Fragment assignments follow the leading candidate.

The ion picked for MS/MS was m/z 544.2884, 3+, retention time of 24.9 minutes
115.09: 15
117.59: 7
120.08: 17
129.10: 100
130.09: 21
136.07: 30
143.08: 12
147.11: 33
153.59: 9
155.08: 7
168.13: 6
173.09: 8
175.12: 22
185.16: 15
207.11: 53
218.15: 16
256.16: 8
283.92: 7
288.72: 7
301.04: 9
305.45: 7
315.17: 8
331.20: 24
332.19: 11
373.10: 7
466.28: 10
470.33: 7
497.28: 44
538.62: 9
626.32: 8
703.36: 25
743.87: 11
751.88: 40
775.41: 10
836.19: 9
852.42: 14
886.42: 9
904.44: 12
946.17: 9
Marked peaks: [(129.10, "y1-H2O"), (130.09, "y1-NH3"), (147.11, "y1"), (218.15, "y2"), (315.17, "y3-NH3"), (332.19, "y3"), (538.62, "p-NH3^3"), (703.36, "y13^2"), (751.88, "y14^2")]
Rank 1: KPGMSRDELLATNAK, probability 90%
PTMs: none; Molecular formula: C68H119N21O23S; Calculated monoisotopic mass: 1629.8508 Da; Intensity explained: 39%; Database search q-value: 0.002; From protein: Malate dehydrogenase (mdh, A0A0K2GHM5); Organism: Nitrospira moscoviensis; Residues whose order the peaks leave open: G3-T12

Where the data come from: Sample origin: Nitrospira moscoviensis. The sample: run type: fraction series; strain: M-1; genome: NZ_CP011801.1; material: cells; medium: NOB mineral salts medium with nitrite; setting: membrane bioreactor, steady state; extract: soluble protein fraction, high pH reversed-phase fractionated; fraction: high pH fraction 3. The enzyme used for digestion was trypsin. Mass spectrometer: Q Exactive.